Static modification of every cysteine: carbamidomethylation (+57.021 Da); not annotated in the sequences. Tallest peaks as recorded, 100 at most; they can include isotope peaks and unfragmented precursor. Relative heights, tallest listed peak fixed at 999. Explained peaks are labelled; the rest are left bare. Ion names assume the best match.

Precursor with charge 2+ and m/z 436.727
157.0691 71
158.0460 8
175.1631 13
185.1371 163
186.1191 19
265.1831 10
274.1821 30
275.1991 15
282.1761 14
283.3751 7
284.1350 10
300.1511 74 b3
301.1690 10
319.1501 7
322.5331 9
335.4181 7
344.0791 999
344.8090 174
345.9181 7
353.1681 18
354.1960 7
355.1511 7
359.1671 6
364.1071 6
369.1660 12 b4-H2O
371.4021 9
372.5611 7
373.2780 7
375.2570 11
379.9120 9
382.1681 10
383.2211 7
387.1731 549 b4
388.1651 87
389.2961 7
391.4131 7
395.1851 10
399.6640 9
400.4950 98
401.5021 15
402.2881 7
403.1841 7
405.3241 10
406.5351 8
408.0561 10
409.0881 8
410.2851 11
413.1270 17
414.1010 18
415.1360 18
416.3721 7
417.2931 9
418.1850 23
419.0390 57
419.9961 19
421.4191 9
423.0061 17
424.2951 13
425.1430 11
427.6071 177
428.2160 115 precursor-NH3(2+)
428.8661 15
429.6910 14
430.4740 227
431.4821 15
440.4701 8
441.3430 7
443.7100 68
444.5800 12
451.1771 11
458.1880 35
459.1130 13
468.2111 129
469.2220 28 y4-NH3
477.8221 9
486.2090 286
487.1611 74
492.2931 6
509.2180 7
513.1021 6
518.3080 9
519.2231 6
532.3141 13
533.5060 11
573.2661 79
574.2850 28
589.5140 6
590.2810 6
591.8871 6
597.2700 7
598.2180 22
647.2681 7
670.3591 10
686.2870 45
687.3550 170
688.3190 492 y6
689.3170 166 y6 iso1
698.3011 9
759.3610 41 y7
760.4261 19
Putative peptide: LADSVPDR
Posterior probability: 98%
Mods: none
Chemical formula: C36H61N11O14
Intensity explained: 28%
Cleavages seen: 4 of 7
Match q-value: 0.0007
Neutral mass: 871.439 Da

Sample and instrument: Biological source: Escherichia coli. Recorded for this sample: method: C18 nanoLC, Orbitrap Fusion Lumos, positive mode, DDA CID. Enzymatic digestion was performed using trypsin. Fragmentation by CID.